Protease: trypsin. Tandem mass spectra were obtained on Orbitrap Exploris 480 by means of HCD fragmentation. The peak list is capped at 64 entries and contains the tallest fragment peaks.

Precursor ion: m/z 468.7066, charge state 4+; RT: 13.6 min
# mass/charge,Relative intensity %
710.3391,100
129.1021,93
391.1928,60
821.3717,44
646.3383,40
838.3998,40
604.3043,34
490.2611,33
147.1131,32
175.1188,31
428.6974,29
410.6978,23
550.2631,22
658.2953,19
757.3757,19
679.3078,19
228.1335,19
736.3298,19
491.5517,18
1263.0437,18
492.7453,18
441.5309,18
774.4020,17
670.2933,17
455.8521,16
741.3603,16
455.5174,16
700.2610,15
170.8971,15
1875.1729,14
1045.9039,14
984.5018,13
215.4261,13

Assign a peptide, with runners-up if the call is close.
QGNTDQEDKDHNVSER - confident, 99%

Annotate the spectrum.
175.1188: y1 | 391.1928: y3 | 490.2611: y4 | 604.3043: y5 | 741.3603: y6 | 428.6974: y7^2 | 492.7453: y8^2 | 550.2631: y9^2 | 736.3298: y12^2 | 670.2933: y11-NH3^2